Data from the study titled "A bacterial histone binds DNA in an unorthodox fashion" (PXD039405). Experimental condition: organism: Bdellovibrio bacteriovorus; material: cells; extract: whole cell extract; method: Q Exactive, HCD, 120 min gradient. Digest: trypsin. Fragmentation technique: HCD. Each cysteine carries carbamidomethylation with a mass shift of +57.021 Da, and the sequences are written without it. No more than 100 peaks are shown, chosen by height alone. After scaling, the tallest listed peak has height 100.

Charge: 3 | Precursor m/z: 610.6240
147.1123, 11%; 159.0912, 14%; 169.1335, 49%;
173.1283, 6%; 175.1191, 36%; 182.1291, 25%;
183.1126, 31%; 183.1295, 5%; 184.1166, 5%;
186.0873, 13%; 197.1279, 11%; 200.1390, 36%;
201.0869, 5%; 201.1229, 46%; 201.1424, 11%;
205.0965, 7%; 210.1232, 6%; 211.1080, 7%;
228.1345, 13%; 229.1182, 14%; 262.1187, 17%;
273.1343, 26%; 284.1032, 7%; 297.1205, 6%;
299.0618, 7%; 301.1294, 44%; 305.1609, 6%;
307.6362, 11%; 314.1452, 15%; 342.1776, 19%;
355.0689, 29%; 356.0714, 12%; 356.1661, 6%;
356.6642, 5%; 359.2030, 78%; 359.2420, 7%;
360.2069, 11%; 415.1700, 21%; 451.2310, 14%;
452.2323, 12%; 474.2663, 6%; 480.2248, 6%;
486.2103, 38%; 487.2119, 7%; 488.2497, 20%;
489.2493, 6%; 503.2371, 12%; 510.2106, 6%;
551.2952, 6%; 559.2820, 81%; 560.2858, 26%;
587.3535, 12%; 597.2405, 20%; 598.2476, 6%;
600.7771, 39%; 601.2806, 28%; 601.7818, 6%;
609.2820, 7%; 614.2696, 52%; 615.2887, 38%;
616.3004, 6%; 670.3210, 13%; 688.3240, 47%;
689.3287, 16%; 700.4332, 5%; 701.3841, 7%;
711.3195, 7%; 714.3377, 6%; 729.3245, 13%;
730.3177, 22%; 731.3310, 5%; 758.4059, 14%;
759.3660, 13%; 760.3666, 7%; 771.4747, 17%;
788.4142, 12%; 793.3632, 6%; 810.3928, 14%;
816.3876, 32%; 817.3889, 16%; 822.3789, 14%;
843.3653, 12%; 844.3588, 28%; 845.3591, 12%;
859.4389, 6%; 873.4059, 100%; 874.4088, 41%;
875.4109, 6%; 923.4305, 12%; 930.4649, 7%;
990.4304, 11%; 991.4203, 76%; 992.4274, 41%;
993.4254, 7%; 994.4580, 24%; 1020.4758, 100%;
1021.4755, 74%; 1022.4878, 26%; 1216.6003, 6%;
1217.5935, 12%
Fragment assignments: immonium W 159.0912; int. PV-CO 169.1335; y1+ 175.1191; int. NA 186.0873; int. PV 197.1279; int. AE 201.0869; int. FG 205.0965; int. FGG 262.1187; a2+ 273.1343; b2-NH3+ 284.1032; b2+ 301.1294; int. NAQ 314.1452; y3-NH3+ 342.1776; y3+ 359.2030; y3+ isotope 360.2069; b3+ 415.1700; b4+ 486.2103; b4+ isotope 487.2119; y4+ 488.2497; y5+ 559.2820; y5+ isotope 560.2858; b5-NH3+ 597.2405; b5-NH3+ isotope 598.2476; b5+ 614.2696; y6-H2O+ 670.3210; y6+ 688.3240; y6+ isotope 689.3287; b6+ 711.3195; y7+ 759.3660; y7+ isotope 760.3666; b7-NH3+ 793.3632; b7+ 810.3928; y8+ 816.3876; y8+ isotope 817.3889; y9+ 873.4059; y9+ isotope 874.4088; y9+ 2nd isotope 875.4109; y10+ 1020.4758; y10+ isotope 1021.4755; y10+ 2nd isotope 1022.4878; y12+ 1216.6003
Proposed sequence: NWNAQPVFGGAEAEPSR
Estimated confidence: 0.99
Close rivals: n/a
Modified residues: none
Elemental formula: C80H116N24O26
Calculated monoisotopic mass: 1828.8493 Da
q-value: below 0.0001
Protein match: Hydrolase (B9G79_02085, A0A1Z3ND29)
Position in protein: 144-160
Taxon: Bdellovibrio bacteriovorus
Precursor neutral mass: 1828.850 Da
Probably mixed in: QVFNDYFER (2+), giving b2+ 228.1345; y3+ 451.2310; b4+ 489.2493; y5+ 729.3245; y6+ 843.3653; y7+ 990.4304